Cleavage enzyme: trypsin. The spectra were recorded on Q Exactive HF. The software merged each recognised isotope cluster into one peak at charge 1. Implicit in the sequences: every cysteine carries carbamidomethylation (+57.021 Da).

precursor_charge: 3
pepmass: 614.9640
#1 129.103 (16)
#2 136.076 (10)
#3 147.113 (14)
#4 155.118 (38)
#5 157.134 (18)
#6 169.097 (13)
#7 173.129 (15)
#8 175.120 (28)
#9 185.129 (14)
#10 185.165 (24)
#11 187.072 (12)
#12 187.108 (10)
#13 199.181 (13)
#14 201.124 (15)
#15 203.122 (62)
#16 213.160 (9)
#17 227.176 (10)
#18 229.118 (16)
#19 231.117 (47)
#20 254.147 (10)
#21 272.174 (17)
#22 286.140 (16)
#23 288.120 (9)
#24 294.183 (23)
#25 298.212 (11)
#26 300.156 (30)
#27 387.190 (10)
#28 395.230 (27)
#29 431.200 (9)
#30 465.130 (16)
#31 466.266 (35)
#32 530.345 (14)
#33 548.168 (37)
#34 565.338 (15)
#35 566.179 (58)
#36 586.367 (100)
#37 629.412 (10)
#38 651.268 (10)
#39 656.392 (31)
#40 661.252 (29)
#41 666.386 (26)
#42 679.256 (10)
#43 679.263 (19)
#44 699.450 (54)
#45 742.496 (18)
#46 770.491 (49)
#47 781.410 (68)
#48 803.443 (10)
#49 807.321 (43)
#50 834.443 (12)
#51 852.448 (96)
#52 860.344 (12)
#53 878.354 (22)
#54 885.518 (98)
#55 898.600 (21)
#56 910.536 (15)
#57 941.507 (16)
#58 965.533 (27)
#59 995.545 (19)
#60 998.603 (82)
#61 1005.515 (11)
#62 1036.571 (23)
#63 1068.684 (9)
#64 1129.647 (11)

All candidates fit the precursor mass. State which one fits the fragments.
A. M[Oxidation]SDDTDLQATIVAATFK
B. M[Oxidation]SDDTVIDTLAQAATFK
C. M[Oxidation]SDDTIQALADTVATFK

M[Oxidation]SDDTIQALADTVATFK, candidate C. Looking at matched b and y ions, we get 6 for A, 6 for B and 15 for C.

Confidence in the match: 99%
Explained peaks: {"y1-H2O": 129.103, "y1": 147.113, "internal ADT": 288.120, "y2": 294.183, "internal LAD": 300.156, "internal ADTV": 387.190, "y3": 395.230, "b4": 465.130, "y4": 466.266, "b5-H2O": 548.168, "y5": 565.338, "b5": 566.179, "a6": 651.268, "b6-H2O": 661.252, "y6": 666.386, "b6": 679.263, "y7": 781.410, "b7": 807.321, "y8-H2O": 834.443, "y8": 852.448, "b8-H2O": 860.344, "b8": 878.354, "y9": 965.533, "y10": 1036.571}